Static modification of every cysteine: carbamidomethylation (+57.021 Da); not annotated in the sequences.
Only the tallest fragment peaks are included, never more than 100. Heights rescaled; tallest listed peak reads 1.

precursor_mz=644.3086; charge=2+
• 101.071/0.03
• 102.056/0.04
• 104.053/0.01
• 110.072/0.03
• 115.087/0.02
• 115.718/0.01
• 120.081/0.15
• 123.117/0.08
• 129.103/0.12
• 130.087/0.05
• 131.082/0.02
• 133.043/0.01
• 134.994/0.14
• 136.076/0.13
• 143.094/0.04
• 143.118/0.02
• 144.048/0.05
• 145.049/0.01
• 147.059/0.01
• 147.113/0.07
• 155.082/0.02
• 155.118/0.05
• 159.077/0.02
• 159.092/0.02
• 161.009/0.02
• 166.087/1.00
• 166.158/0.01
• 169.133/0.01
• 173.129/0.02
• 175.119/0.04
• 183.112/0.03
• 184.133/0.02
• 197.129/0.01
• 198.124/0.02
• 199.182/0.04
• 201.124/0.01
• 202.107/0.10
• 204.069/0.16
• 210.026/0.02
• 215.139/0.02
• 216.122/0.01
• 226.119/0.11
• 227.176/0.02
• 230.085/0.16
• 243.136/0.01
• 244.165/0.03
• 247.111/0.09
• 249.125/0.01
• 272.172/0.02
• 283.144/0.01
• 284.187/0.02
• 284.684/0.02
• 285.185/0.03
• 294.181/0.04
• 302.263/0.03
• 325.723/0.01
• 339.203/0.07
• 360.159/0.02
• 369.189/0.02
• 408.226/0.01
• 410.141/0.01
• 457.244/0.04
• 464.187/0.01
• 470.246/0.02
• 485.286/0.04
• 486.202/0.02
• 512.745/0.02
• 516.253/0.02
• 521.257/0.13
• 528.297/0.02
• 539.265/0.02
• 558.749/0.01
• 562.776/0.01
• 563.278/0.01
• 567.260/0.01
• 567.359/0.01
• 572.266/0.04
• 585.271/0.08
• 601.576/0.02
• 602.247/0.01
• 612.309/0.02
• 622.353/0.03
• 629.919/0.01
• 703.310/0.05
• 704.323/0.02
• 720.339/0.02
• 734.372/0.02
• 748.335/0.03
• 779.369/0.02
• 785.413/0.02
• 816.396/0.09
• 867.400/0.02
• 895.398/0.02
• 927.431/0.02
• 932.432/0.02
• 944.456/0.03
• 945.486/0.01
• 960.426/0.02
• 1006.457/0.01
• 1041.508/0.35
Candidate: VM(ox)PQLMDYFK
Assignment confidence: 0.99
Modified residues: oxidation on M2 | Chemical formula: C59H90N12O16S2 | Monoisotopic mass: 1286.6039 Da | Organism: Ectocarpus siliculosus | Observed mass: 1286.603 Da | Order taken from the database: V1-M2
Peak labels: 101.07 = Imm-Q | 104.05 = Imm-M | 120.08 = Imm-F | 129.10 = y1-H2O+ | 130.09 = y1-NH3+ | 136.08 = Imm-Y | 147.11 = y1+ | 183.11 = b2-CH4SO+ | 247.11 = b2+ | 294.18 = y2+ | 339.20 = internal PQL | 360.16 = internal LMD | 408.23 = b4-CH4SO+ | 410.14 = internal MDY | 457.24 = y3+ | 470.25 = internal PQLM | 512.75 = y8-NH3++ | 521.26 = y8++ | 572.27 = y4+ | 585.27 = internal PQLMD | 612.31 = parent-CH4SO++ | 703.31 = y5+ | 748.34 = internal PQLMDY | 816.40 = y6+ | 927.43 = y7-NH3+ | 944.46 = y7+ | 1041.51 = y8+

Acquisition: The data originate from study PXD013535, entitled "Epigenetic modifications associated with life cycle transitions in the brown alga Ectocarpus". The sample originates from Ectocarpus siliculosus. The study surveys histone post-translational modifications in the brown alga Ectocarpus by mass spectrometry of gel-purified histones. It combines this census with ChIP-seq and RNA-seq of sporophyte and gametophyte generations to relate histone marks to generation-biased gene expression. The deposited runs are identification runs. Sample details: strain: Ec32; material: histones from isolated nuclei; extract: acid-extracted histones, SDS-PAGE gel band, protease digest. The proteins were cleaved with trypsin. The spectra come from Q Exactive HF-X, and fragmentation was by HCD.